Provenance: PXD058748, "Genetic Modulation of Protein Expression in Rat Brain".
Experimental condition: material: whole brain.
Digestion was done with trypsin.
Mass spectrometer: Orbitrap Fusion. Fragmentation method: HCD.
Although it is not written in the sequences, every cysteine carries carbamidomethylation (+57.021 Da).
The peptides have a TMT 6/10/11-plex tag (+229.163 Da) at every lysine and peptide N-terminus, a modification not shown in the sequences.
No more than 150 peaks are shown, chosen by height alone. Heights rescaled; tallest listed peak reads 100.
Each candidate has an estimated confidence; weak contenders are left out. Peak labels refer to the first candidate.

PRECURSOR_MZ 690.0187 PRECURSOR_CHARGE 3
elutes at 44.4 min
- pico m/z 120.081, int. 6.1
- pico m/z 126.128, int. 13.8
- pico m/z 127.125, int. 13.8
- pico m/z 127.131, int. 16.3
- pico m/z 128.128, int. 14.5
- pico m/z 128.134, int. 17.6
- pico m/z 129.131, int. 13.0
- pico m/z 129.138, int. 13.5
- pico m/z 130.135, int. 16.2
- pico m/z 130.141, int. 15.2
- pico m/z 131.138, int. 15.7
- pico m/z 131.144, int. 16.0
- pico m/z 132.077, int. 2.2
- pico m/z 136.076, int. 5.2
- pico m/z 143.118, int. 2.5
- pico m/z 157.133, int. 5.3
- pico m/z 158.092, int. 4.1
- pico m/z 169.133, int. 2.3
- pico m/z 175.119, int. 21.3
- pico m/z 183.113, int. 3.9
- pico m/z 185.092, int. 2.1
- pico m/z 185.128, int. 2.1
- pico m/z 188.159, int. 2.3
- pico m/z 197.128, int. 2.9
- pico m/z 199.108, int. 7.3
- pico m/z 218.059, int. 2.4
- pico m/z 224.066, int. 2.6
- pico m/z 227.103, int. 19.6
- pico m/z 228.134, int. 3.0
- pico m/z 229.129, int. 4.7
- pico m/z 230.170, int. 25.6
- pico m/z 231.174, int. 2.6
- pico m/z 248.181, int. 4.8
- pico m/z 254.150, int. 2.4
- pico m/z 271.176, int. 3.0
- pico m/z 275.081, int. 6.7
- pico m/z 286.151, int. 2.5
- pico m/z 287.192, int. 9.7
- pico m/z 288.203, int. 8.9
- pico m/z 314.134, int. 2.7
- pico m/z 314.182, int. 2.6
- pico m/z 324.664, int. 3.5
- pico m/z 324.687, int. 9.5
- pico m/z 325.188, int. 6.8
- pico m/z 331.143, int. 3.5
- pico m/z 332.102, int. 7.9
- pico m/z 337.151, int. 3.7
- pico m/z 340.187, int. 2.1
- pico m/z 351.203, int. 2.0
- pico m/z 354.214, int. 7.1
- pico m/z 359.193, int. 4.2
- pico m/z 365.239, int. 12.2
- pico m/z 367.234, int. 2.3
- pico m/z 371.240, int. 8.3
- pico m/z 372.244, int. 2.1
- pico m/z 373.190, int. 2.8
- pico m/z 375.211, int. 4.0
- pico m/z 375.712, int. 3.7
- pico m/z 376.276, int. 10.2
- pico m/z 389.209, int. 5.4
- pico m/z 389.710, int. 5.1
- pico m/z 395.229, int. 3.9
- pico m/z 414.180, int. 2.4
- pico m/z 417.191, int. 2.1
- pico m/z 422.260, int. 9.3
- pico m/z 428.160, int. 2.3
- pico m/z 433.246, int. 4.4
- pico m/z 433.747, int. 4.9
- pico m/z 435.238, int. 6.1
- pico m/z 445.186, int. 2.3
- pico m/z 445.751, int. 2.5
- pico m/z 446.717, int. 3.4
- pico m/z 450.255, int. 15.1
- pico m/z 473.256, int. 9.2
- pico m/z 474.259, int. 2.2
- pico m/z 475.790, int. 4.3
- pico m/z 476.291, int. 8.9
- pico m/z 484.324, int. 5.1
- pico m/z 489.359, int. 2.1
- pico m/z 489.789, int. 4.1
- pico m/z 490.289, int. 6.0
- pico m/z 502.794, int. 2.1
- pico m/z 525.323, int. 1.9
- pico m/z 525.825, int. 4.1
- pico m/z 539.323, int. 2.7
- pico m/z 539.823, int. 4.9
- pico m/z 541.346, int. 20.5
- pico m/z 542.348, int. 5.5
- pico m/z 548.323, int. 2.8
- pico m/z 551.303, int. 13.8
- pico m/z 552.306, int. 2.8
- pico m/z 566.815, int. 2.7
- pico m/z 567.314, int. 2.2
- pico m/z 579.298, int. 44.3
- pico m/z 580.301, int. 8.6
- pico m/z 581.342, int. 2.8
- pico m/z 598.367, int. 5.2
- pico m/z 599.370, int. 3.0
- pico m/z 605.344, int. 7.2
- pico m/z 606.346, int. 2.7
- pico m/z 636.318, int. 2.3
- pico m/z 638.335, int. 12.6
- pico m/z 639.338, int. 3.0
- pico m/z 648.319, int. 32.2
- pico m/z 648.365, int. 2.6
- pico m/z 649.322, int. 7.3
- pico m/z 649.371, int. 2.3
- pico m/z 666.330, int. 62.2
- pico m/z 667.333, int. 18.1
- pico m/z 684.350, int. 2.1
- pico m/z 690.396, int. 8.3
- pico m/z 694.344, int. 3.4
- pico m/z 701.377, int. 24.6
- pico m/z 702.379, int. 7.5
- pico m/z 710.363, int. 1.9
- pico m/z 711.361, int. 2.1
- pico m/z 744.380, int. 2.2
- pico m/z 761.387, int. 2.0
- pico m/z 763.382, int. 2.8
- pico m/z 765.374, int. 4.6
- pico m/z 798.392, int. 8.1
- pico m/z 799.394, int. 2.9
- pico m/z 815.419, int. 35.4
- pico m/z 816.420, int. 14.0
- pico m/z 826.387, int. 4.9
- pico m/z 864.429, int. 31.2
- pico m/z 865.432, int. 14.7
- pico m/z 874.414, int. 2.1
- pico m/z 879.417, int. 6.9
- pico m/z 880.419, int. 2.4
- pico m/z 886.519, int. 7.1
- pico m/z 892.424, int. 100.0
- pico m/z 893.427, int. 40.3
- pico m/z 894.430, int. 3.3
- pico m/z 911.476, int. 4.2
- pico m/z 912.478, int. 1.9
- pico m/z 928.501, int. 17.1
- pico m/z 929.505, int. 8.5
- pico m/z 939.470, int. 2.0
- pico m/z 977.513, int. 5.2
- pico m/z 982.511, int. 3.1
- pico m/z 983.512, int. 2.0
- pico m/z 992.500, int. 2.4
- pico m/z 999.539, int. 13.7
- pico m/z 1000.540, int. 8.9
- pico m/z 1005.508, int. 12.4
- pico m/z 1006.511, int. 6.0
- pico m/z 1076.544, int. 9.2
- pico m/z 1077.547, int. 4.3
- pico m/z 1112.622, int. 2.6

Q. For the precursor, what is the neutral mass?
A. 2067.034 Da = 3 × (m/z − 1.00728).

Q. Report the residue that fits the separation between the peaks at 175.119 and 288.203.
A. Gap of 113.084 observed, consistent with residue mass 113.084 for leucine or isoleucine (L/I).

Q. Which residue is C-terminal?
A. Arginine (R)

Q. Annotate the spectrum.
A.
y1 +R: 175.119
y2 +L: 288.203
y3 +M[+15.9949]: 435.238
y4 +I: 548.323
y5 +G: 605.344
y6 +C: 765.374
y7 +N: 879.417
y8 +L: 992.500
b1 +G: 287.192
b2 +Y: 450.255
b3 +E: 579.298
b4 +S: 666.330
b5 +P: 763.382
b6 +E: 892.424
b7 +I: 1005.508
b8 +A: 1076.544
y1-NH3: 158.092
y2-NH3: 271.176
y3-CH4SO: 371.240
y4-CH4SO: 484.324
y5-CH4SO: 541.346
y6-CH4SO: 701.377
y7-CH4SO: 815.419
y8-CH4SO: 928.501
y9-CH4SO: 999.539
y10-CH4SO: 1112.622
b4-H2O: 648.319
b6-H2O: 874.414
a2: 422.260
a3: 551.303
a4: 638.335
a6: 864.429
a7: 977.513
internal IA-CO: 157.133
internal SP: 185.092
internal IA: 185.128
internal PE-CO: 199.108
internal CG: 218.059
internal PE: 227.103
internal LN: 228.134
internal NC: 275.081
internal ESP: 314.134
internal CGI: 331.143
internal NCG: 332.102
internal PEI: 340.187
internal LNCG: 445.186
imm Y: 136.076
cleaved tag: 230.170
reporter: 126.128
reporter: 127.125
reporter: 127.131
reporter: 128.128
reporter: 128.134
reporter: 129.131
reporter: 129.138
reporter: 130.135
reporter: 130.141
reporter: 131.138
reporter: 131.144
cleaved tag 13C: 231.174
y3-CH4SO 13C: 372.244
y5-CH4SO 13C: 542.348
a3 13C: 552.306
b3 13C: 580.301
y5 13C: 606.346
a4 13C: 639.338
b4-H2O 13C: 649.322
b4 13C: 667.333
y6-CH4SO 13C: 702.379
y7-CH4SO 13C: 816.420
a6 13C: 865.432
y7 13C: 880.419
b6 13C: 893.427
b6 13C2: 894.430
y8-CH4SO 13C: 929.505
y9-CH4SO 13C: 1000.540
b7 13C: 1006.511
b8 13C: 1077.547

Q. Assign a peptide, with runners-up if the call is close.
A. GYESPEIALNCGIM[+15.9949]LR
Certainty: high
Not ruled out: none in contention

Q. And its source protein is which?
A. Calcium binding protein 39 (Cab39, A0A0G2JZH0), residues 234 to 249.

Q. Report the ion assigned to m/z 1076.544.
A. The identity of the m/z 1076.544 peak is b8: the first 8 residues (GYESPEIA), charge 1+.

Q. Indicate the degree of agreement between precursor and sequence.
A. The error is +0.5 ppm relative to the theoretical m/z of 690.0183.